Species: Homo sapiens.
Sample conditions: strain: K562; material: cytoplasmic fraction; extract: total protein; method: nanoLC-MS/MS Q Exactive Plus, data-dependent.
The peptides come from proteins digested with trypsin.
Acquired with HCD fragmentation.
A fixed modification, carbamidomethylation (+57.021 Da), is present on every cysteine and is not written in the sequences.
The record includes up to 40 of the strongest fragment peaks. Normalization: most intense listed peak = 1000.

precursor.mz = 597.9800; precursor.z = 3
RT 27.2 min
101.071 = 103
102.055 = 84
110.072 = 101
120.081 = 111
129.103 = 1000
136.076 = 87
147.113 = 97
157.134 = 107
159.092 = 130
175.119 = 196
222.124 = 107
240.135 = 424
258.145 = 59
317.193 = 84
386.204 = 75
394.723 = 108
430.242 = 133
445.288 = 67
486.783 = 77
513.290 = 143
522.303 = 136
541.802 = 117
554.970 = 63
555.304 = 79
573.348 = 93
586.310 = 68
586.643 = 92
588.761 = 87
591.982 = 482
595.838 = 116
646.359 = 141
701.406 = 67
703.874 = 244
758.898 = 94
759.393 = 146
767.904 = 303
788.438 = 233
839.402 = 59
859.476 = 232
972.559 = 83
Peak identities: 591.982 (p-18^3), 240.135 (b2-18), 767.904 (y14^2), 703.874 (y13^2), 788.438 (y7), 859.476 (y8), 175.119 (y1), 759.393 (y14-17^2), 646.359 (y12^2), 522.303 (y10^2), 430.242 (y8^2), 595.838 (y11^2), 120.081 (imm F), 394.723 (y7^2), 101.071 (imm Q), 758.898 (y14-18^2), 573.348 (y5), 102.055 (a1), 317.193 (y3), 972.559 (y9), 555.304 (y15^3+i), 486.783 (y9^2), 386.204 (b3), 701.406 (y6), 445.288 (y4), 554.970 (y15^3), 258.145 (b2)
Peptide: EKQDTFALASQQKAAR (90%)
Modifications: none
Elemental formula: C76H126N24O26
Calculated monoisotopic mass: 1790.9275 Da
Mass error: -5.2 ppm